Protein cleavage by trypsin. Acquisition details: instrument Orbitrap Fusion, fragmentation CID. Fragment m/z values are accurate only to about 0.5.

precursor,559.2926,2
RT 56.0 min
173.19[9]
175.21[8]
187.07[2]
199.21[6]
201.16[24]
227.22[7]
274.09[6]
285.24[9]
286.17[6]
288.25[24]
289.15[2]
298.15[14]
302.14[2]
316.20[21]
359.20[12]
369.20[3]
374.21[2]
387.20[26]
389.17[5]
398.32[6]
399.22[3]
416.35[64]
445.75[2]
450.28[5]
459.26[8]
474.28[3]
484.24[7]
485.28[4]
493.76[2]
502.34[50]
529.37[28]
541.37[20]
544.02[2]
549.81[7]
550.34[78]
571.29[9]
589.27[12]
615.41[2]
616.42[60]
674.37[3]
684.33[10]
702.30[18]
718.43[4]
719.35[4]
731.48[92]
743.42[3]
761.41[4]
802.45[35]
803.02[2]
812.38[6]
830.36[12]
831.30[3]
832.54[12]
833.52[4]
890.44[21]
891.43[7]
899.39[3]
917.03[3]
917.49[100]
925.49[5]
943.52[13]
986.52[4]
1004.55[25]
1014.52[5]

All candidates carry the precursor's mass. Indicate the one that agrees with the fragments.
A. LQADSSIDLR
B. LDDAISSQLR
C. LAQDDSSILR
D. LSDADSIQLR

Answer D: LSDADSIQLR. b and y ions matched in the spectrum: 7 for A, 9 for B, 6 for C and 18 for D.

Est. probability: 0.99
Annotated peaks:
173.19: a2
175.21: y1
201.16: b2
288.25: y2
298.15: b3-H2O
316.20: b3
359.20: a4
369.20: b4-H2O
387.20: b4
398.32: y3-H2O
416.35: y3
459.26: y8 2+
474.28: a5
484.24: b5-H2O
502.34: b5
529.37: y4
550.34: p-H2O 2+
571.29: b6-H2O
589.27: b6
616.42: y5
674.37: a7
684.33: b7-H2O
702.30: b7
731.48: y6
802.45: y7
812.38: b8-H2O
830.36: b8
831.30: b8 M+1
917.49: y8
925.49: b9-H2O
943.52: b9
986.52: y9-H2O
1004.55: y9